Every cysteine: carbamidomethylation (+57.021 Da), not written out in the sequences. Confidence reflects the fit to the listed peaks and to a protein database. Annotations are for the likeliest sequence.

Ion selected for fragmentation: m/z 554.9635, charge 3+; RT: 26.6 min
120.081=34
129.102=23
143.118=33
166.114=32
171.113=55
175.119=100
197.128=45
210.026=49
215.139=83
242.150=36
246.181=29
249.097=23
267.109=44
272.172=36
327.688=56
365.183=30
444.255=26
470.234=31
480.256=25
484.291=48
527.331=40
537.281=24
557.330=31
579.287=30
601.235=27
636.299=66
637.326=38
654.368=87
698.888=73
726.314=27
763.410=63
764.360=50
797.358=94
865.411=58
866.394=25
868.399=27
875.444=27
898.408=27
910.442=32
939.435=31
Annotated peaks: y1 +R 175.119, y2 2+ +R 166.114, y5 +PPE 654.368, y5 2+ 327.688, y12 2+ 698.888, y13 2+ +E 763.410, b2 +HE 267.109, b5 +NYG 601.235, b7 +PV 797.358, b8 +I 910.442, b2-H2O 249.097, int(PPER) 480.256
Best hit: HENYGPVIVPPERR
Confidence: 99%
Elemental formula: C74H115N23O21; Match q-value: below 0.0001; From protein: 5-amino-6-(5-phosphoribosylamino)uracil reductase (Riboflavin biosynthesis protein ribD) (ribD, Q0RNX4)

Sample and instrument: Organism(s): Frankia alni ACN14a. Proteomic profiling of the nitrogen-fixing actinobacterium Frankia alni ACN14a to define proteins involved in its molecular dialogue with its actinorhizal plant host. Sample details: strain: ACN14a. Protein cleavage by trypsin. MS/MS acquired on Q Exactive.